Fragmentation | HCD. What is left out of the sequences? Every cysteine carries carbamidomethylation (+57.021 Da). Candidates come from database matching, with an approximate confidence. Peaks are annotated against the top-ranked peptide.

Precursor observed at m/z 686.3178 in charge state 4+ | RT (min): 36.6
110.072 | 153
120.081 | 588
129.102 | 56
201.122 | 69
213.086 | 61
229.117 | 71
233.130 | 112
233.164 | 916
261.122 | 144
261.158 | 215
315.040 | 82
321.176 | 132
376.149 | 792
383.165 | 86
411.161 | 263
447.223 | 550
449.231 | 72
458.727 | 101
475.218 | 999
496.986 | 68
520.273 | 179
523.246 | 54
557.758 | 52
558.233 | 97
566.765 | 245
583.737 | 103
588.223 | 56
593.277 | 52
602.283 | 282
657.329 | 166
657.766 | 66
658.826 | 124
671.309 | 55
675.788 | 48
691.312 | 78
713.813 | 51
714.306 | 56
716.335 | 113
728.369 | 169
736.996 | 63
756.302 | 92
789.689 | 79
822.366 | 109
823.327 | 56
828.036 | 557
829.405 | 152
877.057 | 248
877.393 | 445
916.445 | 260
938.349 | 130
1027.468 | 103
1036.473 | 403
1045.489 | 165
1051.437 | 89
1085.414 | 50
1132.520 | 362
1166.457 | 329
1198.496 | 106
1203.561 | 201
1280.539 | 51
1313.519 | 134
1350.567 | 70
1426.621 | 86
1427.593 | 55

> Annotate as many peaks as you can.
321.176 (y3); 449.231 (y4); 520.273 (y5); 657.329 (y6); 728.369 (y7); 829.405 (y8); 916.445 (y9); 458.727 (y9^2+); 1045.489 (y10); 523.246 (y10^2+); 1132.520 (y11); 566.765 (y11^2+); 1203.561 (y12); 602.283 (y12^2+); 658.826 (y13^2+); 716.335 (y14^2+); 1036.473 (y20^2+); 691.312 (y20^3+); 736.996 (y21^3+); 789.689 (y23^3+); 828.036 (y24^3+); 877.057 (y25^3+); 261.158 (b2); 671.309 (b6); 1198.496 (b11); 1426.621 (b13); 713.813 (b13^2+); 129.102 (y1-18); 1027.468 (y10-18); 557.758 (y11-18^2+); 593.277 (y12-18^2+); 233.164 (a2); 201.122 (internal DL-28); 229.117 (internal DL); 411.161 (internal DSAH); 110.072 (imm H); 120.081 (imm F); 877.393 (y25^3+ 13C)

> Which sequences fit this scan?
LFDSAHPEEGDLDLASESTAHAQSSK (confidence 99%)

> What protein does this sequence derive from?
Scaffold attachment factor B1 (SAFB, Q15424), residues 260 to 285; number of other genes with the same peptide: 1.

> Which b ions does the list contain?
b2, b6, b11 and b13.

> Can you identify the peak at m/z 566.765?
Ion: y11^2+. m/z: 566.765. Corresponds to the last 11 residues (SESTAHAQSSK), charge 2+.